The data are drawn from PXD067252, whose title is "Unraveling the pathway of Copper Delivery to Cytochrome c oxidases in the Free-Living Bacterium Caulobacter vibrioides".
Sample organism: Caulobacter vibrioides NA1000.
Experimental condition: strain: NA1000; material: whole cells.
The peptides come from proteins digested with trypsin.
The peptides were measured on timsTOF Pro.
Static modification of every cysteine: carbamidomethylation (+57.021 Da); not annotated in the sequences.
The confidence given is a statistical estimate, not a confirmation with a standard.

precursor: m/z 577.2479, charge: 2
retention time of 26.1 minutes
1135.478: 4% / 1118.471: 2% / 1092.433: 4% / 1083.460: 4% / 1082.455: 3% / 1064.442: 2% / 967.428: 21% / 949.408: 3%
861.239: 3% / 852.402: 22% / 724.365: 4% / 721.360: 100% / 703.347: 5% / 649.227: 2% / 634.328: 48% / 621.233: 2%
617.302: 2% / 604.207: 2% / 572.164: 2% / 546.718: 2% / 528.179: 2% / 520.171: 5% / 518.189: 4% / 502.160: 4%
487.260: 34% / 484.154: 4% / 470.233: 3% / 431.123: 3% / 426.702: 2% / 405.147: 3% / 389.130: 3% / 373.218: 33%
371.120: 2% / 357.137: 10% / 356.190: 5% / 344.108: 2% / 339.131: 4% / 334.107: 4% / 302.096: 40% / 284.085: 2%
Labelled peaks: y3 +PTR (373.218); y4 +N (487.260); y5 +F (634.328); y6 +S (721.360); y7 +M (852.402); y7 2+ (426.702); y8 +D (967.428); y9 +D (1082.455); b3 +ADD (302.096); b5 +MS (520.171); y3-NH3 (356.190); y4-NH3 (470.233); y5-NH3 (617.302); y6-H2O (703.347); y9-H2O (1064.442); b3-H2O (284.085); b5-H2O (502.160); b6-H2O (649.227); internal DMS (334.107)
Assignment: ADDMSFNPTR, almost certain, 99%
Elemental formula: C47H72N14O18S
Precursor error: -5.0 ppm
Matched intensity: 83%
Cleavages seen: 7 of 9
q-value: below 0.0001
Protein's organism: Caulobacter vibrioides
Observed mass: 1152.481 Da